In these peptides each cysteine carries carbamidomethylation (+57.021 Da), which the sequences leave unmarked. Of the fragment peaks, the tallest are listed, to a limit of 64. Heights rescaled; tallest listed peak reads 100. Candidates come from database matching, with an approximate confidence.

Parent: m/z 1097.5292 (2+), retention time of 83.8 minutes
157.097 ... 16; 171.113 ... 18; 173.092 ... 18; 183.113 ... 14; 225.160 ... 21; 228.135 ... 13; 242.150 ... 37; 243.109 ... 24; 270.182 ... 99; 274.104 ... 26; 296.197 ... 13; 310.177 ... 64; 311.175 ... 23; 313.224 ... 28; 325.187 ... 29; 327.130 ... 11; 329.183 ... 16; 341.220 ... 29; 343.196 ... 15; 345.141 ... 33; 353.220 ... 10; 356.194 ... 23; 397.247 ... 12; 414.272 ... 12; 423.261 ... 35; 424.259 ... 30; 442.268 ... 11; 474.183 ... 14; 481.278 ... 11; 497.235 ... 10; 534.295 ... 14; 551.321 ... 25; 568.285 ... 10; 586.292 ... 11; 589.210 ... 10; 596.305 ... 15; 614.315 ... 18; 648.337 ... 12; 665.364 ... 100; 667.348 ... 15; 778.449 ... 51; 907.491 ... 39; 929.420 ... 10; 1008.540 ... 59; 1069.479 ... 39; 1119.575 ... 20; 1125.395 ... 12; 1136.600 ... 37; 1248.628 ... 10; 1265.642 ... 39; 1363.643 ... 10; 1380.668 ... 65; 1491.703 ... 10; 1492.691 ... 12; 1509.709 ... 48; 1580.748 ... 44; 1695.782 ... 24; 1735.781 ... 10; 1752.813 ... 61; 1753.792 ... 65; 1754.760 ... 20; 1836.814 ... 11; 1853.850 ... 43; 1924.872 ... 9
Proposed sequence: VGLATGDAEDEQTEINQLYK (very high)
Modifications: none | Molecular formula: C93H148N24O37 | Precursor mass error: +0.1 ppm | Share of listed intensity explained: 80% | Observed mass: 2193.044 Da | Residues whose order the peaks leave open: V1-G2, Y19-K20
Ion assignments: 310.177: y2, 423.261: y3, 551.321: y4, 665.364: y5, 778.449: y6, 907.491: y7, 1008.540: y8, 1136.600: y9, 1265.642: y10, 1380.668: y11, 1509.709: y12, 1580.748: y13, 1695.782: y14, 1853.850: y16, 1924.872: y17, 157.097: b2, 270.182: b3, 341.220: b4, 442.268: b5, 614.315: b7, 929.420: b10, 534.295: y4-17, 648.337: y5-17, 1119.575: y9-17, 1363.643: y11-17, 1491.703: y12-18, 1492.691: y12-17, 1735.781: y15-17, 1836.814: y16-17, 424.259: b5-18, 481.278: b6-18, 596.305: b7-18, 667.348: b8-18, 1753.792: b17-18, 313.224: a4, 414.272: a5, 171.113: internal GL, 173.092: internal AT, 228.135: internal IN, 242.150: internal QL, 243.109: internal NQ, 274.104: internal TGD, 343.196: internal GLAT, 345.141: internal ATGD, 356.194: internal INQ, 474.183: internal DEQT

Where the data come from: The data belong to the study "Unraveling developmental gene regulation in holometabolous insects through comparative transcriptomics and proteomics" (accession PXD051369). The sample was obtained from Bombyx mori. The sample: material: whole animal; time: egg, freshly laid (white); stage: egg. Digestion protease: trypsin. These are HCD spectra acquired on Orbitrap Exploris 480.